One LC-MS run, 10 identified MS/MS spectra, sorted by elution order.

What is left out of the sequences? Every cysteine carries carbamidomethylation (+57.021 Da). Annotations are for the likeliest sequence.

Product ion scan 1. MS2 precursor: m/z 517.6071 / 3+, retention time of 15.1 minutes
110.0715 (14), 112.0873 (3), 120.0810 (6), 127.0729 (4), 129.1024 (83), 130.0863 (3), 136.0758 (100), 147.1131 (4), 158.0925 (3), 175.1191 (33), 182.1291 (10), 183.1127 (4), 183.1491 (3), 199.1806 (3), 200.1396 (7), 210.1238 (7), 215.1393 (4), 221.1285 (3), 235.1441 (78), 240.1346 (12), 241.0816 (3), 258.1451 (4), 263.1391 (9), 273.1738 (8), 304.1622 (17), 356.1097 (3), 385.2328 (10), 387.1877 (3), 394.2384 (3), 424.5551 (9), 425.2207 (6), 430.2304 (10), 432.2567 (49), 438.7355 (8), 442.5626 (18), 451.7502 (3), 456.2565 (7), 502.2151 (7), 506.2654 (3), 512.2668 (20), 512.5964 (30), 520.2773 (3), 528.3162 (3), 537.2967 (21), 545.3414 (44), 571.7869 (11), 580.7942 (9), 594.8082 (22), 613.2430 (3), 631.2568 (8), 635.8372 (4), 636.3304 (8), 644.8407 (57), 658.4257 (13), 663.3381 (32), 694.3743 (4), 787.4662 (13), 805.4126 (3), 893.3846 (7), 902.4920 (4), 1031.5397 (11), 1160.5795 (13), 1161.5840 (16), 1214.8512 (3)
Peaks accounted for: y1 +R 175.1191, y2 +E 304.1622, y3 +K 432.2567, y4 +I 545.3414, y4(2+) 273.1738, y5 +I 658.4257, y6 +E 787.4662, y6(2+) 394.2384, y7 +D 902.4920, y7(2+) 451.7502, y8 +E 1031.5397, y9 +E 1160.5795, y9(2+) 580.7942, y10(2+) +K 644.8407, y10(3+) 430.2304, y11(2+) +V 694.3743, b2 +YV 263.1391, b4 +KE 520.2773, b7 +EDE 893.3846, y1-17 158.0925, y4-17 528.3162, y6-18(2+) 385.2328, y9-18(2+) 571.7869, y10-18(2+) 635.8372, y10-17(2+) 636.3304, a2 235.1441, internal-KE-18 240.1346, internal-KE 258.1451, internal-KEE 387.1877, internal-KEED 502.2151, imm. R-17 112.0873, imm. Y 136.0758, y9 13C 1161.5840
Peptide matches:
1. YVKEEDEIIKER 0.99
Chemical formula: C68H111N17O24
Calculated mass: 1549.7988 Da
Protein: ATP-dependent RNA helicase SrmB (srmB, B6EMW4)
Measured neutral mass: 1549.799 Da
Order not fixed by the main ion series: none

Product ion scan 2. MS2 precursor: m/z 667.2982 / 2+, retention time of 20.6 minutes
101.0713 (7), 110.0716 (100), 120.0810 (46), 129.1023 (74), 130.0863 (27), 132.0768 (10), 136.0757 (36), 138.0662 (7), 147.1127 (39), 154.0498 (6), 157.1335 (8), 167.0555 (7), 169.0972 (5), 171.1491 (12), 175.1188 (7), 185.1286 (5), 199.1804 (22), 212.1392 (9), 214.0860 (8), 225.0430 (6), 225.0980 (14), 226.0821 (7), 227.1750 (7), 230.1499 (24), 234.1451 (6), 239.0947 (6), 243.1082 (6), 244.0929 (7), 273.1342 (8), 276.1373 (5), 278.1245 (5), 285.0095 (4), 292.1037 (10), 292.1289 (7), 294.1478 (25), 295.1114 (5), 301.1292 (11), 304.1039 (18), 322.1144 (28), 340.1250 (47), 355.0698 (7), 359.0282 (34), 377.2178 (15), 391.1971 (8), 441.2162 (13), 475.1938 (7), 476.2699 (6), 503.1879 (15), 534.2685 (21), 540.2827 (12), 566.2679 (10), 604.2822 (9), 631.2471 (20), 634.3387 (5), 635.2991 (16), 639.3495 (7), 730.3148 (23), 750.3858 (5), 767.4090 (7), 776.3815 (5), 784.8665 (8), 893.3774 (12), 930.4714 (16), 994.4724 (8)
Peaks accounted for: y1 +K 147.1127, y2 +M[+15.9949] 294.1478, y3 +F 441.2162, y4 +Y 604.2822, y7 +YQV 994.4724, y8(2+) +H 566.2679, b3 +DSH 340.1250, b4 +Y 503.1879, b5 +Q 631.2471, b6 +V 730.3148, b7 +Y 893.3774, y1-18 129.1023, y1-17 130.0863, y2-64 230.1499, y2-18 276.1373, y3-64 377.2178, y4-64 540.2827, y5-64 639.3495, y6-64 767.4090, y7-64 930.4714, y8-64(2+) 534.2685, b3-18 322.1144, a4 475.1938, prec-64(2+) 635.2991, internal-SH 225.0980, internal-HY-28 273.1342, internal-YQ 292.1289, internal-FM[+15.9949] 295.1114, internal-HY 301.1292, internal-YQV 391.1971, imm. Q 101.0713, imm. H 110.0716, imm. F 120.0810, imm. Y 136.0757
Peptide matches:
1. DSHYQVYFM[+15.9949]K 0.99
Chemical formula: C61H84N14O18S
Calculated mass: 1332.5809 Da
Protein: Putative outer membrane protein (VSAL_I0165, B6EPC2)
Measured neutral mass: 1332.582 Da
Order not fixed by the main ion series: D1-S2

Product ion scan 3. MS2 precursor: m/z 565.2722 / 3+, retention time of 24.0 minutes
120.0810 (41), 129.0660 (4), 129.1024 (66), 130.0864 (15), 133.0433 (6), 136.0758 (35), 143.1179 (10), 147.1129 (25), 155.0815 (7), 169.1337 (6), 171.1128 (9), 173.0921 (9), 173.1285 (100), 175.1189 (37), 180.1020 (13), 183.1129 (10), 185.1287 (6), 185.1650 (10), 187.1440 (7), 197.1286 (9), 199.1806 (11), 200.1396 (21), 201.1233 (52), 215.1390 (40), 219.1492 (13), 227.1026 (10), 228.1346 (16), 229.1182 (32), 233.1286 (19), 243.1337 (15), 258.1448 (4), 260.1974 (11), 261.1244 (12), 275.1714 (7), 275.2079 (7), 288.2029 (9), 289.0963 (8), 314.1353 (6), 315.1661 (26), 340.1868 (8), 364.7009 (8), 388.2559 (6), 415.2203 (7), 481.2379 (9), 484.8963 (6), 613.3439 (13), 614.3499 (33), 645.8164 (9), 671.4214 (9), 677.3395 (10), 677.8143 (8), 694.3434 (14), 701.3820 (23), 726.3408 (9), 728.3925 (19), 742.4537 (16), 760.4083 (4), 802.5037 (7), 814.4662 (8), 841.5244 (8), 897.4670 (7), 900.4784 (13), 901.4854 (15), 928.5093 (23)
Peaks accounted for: y1 +R 175.1189, y6 677.3395, y8(2+) +HF 481.2379, y11(2+) +YTE 677.8143, y12(2+) +P 726.3408, b2 +LE 243.1337, b3 +P 340.1868, y6-64 613.3439, y7-64 760.4083, y8-64 897.4670, y11-64(2+) 645.8164, y12-64(2+) 694.3434, a2 215.1390, imm. F 120.0810, imm. Y 136.0758
Peptide matches:
1. LEPYTEHFGM[+15.9949]NLAR 0.90
Chemical formula: C75H112N20O23S
Calculated mass: 1692.7930 Da
Protein: Deoxyguanosinetriphosphate triphosphohydrolase-like protein (VSAL_I1091, B6EJ48)
Measured neutral mass: 1692.795 Da
Order not fixed by the main ion series: L1-E2, Y4-E6, H7-F8, G9-A13

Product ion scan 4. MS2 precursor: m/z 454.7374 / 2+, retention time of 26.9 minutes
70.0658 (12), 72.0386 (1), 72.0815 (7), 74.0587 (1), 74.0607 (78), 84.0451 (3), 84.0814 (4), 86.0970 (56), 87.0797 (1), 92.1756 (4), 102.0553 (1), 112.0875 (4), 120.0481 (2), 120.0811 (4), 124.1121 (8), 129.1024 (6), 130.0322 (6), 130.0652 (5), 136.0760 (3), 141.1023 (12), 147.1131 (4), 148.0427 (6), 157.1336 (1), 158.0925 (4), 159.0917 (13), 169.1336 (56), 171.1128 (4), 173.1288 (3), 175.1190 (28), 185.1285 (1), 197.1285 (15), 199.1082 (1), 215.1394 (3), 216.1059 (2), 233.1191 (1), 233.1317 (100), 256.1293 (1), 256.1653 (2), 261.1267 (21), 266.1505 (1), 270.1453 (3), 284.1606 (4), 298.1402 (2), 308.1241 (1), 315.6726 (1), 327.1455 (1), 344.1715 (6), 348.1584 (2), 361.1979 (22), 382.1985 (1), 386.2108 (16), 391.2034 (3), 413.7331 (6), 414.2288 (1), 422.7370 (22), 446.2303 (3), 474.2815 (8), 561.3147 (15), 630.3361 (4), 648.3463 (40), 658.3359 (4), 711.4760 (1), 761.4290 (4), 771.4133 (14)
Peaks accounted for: y1 +R 175.1190, y2 +W 361.1979, y3 +L 474.2815, y4 +S 561.3147, y5 +S 648.3463, y6 +L 761.4290, b2 +M[+15.9949]L 261.1267, b3 +S 348.1584, y1-17 158.0925, y2-17 344.1715, y5-18 630.3361, y5-18(2+) 315.6726, b2-64 197.1285, b3-64 284.1606, a1 120.0481, a2 233.1317, prec-64(2+) 422.7370, imm. L/I 86.0970, imm. R-17 112.0875, imm. W 159.0917
Peptide matches:
1. M[+15.9949]LSSLWR 0.99
Chemical formula: C40H65N11O11S
Calculated mass: 907.4586 Da
Protein: Bisucaberin biosynthesis protein C (bibC, B6EP94)
Measured neutral mass: 907.460 Da
Order not fixed by the main ion series: none

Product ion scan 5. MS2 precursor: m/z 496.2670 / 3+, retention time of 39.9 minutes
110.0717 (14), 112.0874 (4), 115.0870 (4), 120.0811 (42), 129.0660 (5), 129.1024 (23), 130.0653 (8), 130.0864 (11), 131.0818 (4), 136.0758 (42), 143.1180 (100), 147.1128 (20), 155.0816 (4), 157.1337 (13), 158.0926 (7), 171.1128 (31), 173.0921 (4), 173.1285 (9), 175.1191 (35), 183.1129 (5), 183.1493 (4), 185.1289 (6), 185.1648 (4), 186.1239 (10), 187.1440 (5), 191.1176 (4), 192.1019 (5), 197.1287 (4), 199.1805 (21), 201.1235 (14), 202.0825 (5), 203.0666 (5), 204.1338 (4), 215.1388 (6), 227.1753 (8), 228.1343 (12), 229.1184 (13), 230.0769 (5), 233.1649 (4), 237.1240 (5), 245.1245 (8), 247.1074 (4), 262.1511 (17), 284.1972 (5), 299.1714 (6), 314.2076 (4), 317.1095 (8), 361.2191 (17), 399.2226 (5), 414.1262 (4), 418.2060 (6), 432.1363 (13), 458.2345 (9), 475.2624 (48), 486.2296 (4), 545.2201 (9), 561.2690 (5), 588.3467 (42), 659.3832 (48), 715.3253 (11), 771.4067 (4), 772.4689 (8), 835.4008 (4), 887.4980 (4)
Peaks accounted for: y1 +R 175.1191, y2 +S 262.1511, y3 +V 361.2191, y4 +N 475.2624, y5 +L 588.3467, y6 +A 659.3832, y7 +L 772.4689, y8 +D 887.4980, b2 +GL 171.1128, b3 +I 284.1972, b4 +D 399.2226, b7 +SND 715.3253, y1-17 158.0926, y2-17 245.1245, y4-17 458.2345, a2 143.1180, internal-LA-28 157.1337, internal-LA 185.1289, internal-LI-28 199.1805, internal-ID-28 201.1235, internal-SN 202.0825, internal-DS 203.0666, internal-LI 227.1753, internal-LN 228.1343, internal-ID 229.1184, internal-ND 230.0769, internal-ALN 299.1714, internal-DSN 317.1095, internal-DSND 432.1363, imm. R-17 112.0874
Peptide matches:
1. GLIDSNDLALNVSR 0.99
Chemical formula: C62H107N19O23
Calculated mass: 1485.7787 Da
Protein: Chaperone protein HtpG (htpG, B6EHJ9)
Measured neutral mass: 1485.779 Da
Order not fixed by the main ion series: G1-L2, S5-N6

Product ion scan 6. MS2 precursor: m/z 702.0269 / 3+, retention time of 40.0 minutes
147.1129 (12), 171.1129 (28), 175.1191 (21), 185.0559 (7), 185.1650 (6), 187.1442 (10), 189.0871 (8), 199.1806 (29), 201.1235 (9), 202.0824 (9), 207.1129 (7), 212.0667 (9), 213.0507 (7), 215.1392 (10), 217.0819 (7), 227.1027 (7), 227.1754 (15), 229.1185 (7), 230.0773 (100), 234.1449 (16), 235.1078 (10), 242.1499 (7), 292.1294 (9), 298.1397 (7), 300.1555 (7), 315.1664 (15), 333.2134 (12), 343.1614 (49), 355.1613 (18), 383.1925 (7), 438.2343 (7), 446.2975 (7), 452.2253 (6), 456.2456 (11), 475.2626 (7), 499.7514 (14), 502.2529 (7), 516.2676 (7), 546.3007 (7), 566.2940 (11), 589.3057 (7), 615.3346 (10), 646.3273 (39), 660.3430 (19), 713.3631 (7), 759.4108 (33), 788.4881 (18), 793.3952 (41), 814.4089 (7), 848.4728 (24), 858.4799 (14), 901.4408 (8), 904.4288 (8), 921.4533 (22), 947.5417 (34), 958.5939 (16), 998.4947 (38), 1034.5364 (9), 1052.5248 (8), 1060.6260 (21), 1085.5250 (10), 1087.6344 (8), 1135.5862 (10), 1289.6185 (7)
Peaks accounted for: y1 +R 175.1191, y4 +SNV 475.2626, y5 +N 589.3057, y6 +G 646.3273, y7 +F 793.3952, y8 +Q 921.4533, y9 +L 1034.5364, y10 +T 1135.5862, b2 +LL 227.1754, y8-17 904.4288, y8-18(2+) 452.2253, b10-18 1052.5248, a2 199.1806, internal-QSV 315.1664, internal-PEQ 355.1613
Peptide matches:
1. LLDSPEQSVTLQFGNSNVR 0.99
Chemical formula: C90H146N26O32
Calculated mass: 2103.0596 Da
Protein: Beta sliding clamp (dnaN, B6EP47)
Measured neutral mass: 2103.059 Da
Order not fixed by the main ion series: D3-V9, S16-V18
Probably mixed in: IGFSPSTFGAGFSK (2+, m/z 701.85): y1 147.1129, b2 171.1129, y2 234.1449, y4 438.2343, y6 566.2940, y7 713.3631, y8 814.4089, y9 901.4408, y10 998.4947, y11 1085.5250, y13 1289.6185

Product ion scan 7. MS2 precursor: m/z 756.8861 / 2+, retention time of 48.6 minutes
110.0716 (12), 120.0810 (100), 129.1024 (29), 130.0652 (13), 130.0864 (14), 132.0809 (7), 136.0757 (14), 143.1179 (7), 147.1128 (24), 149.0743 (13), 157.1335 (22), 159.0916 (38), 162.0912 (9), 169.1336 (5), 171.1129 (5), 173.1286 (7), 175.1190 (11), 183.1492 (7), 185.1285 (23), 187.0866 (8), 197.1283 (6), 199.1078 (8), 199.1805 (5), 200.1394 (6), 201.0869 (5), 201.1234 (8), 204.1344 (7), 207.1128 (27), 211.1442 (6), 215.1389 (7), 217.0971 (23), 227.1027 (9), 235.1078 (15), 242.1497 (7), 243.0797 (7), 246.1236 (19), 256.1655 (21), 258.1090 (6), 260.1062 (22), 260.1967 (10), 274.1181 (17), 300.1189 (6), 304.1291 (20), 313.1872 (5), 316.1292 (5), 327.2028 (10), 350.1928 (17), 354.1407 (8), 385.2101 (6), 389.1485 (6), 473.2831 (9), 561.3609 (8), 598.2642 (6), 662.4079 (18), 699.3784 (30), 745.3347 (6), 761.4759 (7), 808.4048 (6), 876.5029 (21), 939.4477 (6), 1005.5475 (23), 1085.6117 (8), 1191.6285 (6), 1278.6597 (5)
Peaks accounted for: y1 +K 147.1128, y2 +I 260.1967, y5 +STL 561.3609, y6 +T 662.4079, y7 +V 761.4759, y8 +D 876.5029, y9 +E 1005.5475, y10 +W 1191.6285, y11 +S 1278.6597, b2 +FS 235.1078, y1-18 129.1024, y1-17 130.0864, b2-18 217.0971, b3-18 304.1291, a2 207.1128, internal-VT-28 173.1286, internal-TL-18 197.1283, internal-VT 201.1234, internal-TL 215.1389, internal-SW-28 246.1236, internal-SW 274.1181, internal-WE 316.1292, imm. F 120.0810, imm. W 159.0916
Peptide matches:
1. FSSWEDVTSTLIK 0.99
Chemical formula: C69H105N15O23
Calculated mass: 1511.7508 Da
Protein: NADPH-dependent 7-cyano-7-deazaguanine reductase (queF, B6EGG7)
Measured neutral mass: 1511.758 Da
Order not fixed by the main ion series: F1-S2, S9-L11

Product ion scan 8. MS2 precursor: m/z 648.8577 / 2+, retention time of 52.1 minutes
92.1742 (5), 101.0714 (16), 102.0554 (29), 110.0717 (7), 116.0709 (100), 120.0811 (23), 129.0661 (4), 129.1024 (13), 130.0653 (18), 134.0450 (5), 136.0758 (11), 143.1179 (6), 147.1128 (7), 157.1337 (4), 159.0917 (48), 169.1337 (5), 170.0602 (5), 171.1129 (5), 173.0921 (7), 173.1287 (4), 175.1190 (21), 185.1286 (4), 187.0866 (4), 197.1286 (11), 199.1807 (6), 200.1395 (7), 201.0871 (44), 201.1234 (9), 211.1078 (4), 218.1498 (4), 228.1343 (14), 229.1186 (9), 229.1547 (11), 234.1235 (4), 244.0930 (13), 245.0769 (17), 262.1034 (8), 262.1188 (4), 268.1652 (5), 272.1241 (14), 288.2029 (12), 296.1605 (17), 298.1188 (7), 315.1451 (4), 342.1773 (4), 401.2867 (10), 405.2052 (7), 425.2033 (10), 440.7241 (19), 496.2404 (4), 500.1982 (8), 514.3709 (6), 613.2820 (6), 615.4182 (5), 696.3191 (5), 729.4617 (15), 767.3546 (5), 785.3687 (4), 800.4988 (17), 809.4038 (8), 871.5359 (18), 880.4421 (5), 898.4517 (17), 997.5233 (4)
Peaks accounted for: y1 +P 116.0709, y2 +L 229.1547, b6 613.2820, b9 +LTA 898.4517, b10 +V 997.5233, b8-18 809.4038, b9-18 880.4421, internal-PASED 500.1982, imm. E 102.0554
Peptide matches:
1. IPASEDLTAVALP 0.90
Chemical formula: C58H97N13O20
Calculated mass: 1295.6973 Da
Protein: PTS permease for N-acetylglucosamine and glucose (nagE, B6EHL6)
Measured neutral mass: 1295.701 Da
Order not fixed by the main ion series: I1-D6, L7-A9

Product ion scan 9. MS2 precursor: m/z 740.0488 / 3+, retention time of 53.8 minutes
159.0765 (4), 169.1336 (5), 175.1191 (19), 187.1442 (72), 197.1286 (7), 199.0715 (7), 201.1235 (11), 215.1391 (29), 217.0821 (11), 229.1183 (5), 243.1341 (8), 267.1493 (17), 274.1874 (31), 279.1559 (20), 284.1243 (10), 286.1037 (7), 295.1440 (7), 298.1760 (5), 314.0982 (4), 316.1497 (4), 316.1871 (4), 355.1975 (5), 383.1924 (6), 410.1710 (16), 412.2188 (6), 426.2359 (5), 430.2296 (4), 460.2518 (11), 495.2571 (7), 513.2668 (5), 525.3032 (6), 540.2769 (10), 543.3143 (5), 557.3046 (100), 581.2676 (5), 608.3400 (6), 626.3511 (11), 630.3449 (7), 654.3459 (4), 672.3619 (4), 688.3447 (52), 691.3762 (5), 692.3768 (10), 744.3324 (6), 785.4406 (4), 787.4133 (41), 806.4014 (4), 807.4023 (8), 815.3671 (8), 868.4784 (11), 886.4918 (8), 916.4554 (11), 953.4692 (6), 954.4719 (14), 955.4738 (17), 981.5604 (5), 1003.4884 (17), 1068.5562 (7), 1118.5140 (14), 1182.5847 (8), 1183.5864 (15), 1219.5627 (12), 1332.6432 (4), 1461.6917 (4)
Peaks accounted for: y1 +R 175.1191, y2 +V 274.1874, y4 +GE 460.2518, y5 +P 557.3046, y5(2+) 279.1559, y6 +M 688.3447, y7 +V 787.4133, y8 +E 916.4554, y9 +S 1003.4884, y10 +D 1118.5140, y11 +T 1219.5627, y12 +L 1332.6432, y13 +E 1461.6917, b2 +TI 215.1391, b3 +T 316.1871, b9 886.4918, y5-17 540.2769, b2-18 197.1286, b3-18 298.1760, b4-18 355.1975, b5-18 426.2359, b6-18 513.2668, b7-18 626.3511, b9-18 868.4784, b10-18 981.5604, a2 187.1442, internal-TG 159.0765, internal-TD-18 199.0715, internal-SL 201.1235, internal-TD 217.0821, internal-EV 229.1183, internal-LE 243.1341, internal-PGE 284.1243, internal-SEV 316.1497, internal-PGEV 383.1924
Peptide matches:
1. TITGASLLELTDSEVMPGEVR 0.99
Chemical formula: C94H160N24O35S
Calculated mass: 2217.1199 Da
Protein: Na(+)-translocating NADH-quinone reductase subunit A (nqrA, B6EIC3)
Measured neutral mass: 2217.125 Da
Order not fixed by the main ion series: T1-I2, G4-L8, G18-E19

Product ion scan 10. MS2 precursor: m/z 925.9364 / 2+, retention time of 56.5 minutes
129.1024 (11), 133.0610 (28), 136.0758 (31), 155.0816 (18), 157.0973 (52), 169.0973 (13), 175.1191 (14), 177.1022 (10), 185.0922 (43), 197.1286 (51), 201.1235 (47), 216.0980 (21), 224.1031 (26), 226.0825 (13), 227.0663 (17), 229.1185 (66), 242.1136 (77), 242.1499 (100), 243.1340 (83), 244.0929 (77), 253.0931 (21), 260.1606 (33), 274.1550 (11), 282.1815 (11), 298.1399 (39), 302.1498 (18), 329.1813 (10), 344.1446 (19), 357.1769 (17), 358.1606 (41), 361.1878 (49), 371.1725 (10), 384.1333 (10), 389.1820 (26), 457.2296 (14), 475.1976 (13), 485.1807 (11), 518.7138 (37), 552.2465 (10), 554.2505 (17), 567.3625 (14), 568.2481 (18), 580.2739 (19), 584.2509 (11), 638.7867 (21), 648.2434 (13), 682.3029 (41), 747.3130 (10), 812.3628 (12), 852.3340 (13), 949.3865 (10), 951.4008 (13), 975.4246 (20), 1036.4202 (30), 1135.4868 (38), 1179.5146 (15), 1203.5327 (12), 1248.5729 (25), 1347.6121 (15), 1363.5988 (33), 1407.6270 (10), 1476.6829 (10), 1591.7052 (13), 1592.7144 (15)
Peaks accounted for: y2 +QI 260.1606, b2 +SP 185.0922, b3 +G 242.1136, b4 +F 389.1820, b5 +Y 552.2465, b9 1036.4202, b9(2+) 518.7138, b10 +V 1135.4868, b10(2+) 568.2481, b11 +L 1248.5729, b12 +D 1363.5988, b12(2+) 682.3029, b13 +L 1476.6829, b14 +D 1591.7052, y2-18 242.1499, y2-17 243.1340, y3-18 357.1769, y3-17 358.1606, b3-18 224.1031, b4-18 371.1725, a2 157.0973, a4 361.1878, internal-PG 155.0816, internal-LD-28 201.1235, internal-DQ-28 216.0980, internal-LD 229.1185, internal-DQ 244.0929, internal-HD 253.0931, internal-PGF 302.1498, internal-DLD 344.1446, internal-MHD 384.1333, internal-LDLD 457.2296, internal-TMHD 485.1807, imm. Y 136.0758, b14 13C 1592.7144
Peptide matches:
1. SPGFYTMHDVLDLDQI 0.99
Chemical formula: C83H123N19O27S
Calculated mass: 1849.8557 Da
Protein: 4-hydroxy-tetrahydrodipicolinate reductase (dapB, B6ENC8)
Measured neutral mass: 1849.858 Da
Order not fixed by the main ion series: S1-P2, T6-D9, Q15-I16

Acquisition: The biological source of the sample is Aliivibrio salmonicida LFI1238. The study tests whether the fish pathogen Aliivibrio salmonicida LFI1238 can degrade and use chitin despite gene decay in its chitinolytic pathway. Proteomics was done on cultures grown on beta-chitin as the sole carbon source, split into supernatant, cell pellet and substrate-bound fractions, to detect the chitinase and lytic polysaccharide monooxygenases. The sample: strain: LFI1238; medium: minimal medium with 1% beta-chitin as sole carbon source; time: mid-exponential phase. Digestion protease: trypsin. Fragmentation by HCD; spectra measured on Q Exactive.